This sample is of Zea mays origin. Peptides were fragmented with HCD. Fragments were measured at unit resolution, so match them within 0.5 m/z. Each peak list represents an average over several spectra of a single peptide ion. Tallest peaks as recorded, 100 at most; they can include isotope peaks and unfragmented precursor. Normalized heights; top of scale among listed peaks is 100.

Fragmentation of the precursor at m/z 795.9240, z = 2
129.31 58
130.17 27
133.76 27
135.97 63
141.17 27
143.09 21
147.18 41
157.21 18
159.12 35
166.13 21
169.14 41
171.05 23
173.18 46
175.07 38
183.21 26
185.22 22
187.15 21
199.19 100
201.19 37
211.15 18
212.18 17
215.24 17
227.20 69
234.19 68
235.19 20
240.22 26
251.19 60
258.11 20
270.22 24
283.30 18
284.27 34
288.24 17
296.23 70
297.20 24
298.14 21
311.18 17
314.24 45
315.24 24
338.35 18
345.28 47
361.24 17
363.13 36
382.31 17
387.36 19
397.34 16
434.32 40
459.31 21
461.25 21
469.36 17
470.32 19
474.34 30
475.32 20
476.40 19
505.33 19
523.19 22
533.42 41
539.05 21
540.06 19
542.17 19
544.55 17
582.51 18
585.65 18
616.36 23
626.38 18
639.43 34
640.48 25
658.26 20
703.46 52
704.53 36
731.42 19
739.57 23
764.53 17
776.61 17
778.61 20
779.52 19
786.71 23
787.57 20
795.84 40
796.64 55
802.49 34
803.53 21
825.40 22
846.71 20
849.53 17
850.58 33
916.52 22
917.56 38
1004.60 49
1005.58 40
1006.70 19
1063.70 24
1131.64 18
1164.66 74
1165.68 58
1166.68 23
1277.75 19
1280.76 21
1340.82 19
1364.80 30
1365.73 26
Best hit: LLSLC[Carbamidomethyl]SDVGLVAESK (99%)
Elemental formula: C68H119N17O24S
Share of listed intensity explained: 35%
Stretches of unproven order: G9-L10
Peaks accounted for: y1 = 147.18; a2 = 199.19; b2 = 227.20; y2 = 234.19; b3-H2O = 296.23; b3 = 314.24; y3 = 363.13; y4 = 434.32; y9(2+) = 459.31; y5 = 533.42; y12(2+) = 639.43; y7 = 703.46; y14(2+) = 739.57; y8 = 802.49; y8+i = 803.53; y9 = 917.56; y10 = 1004.60; y10+i = 1005.58; y11 = 1164.66; y11+i = 1165.68; y12 = 1277.75; y13 = 1364.80; y13+i = 1365.73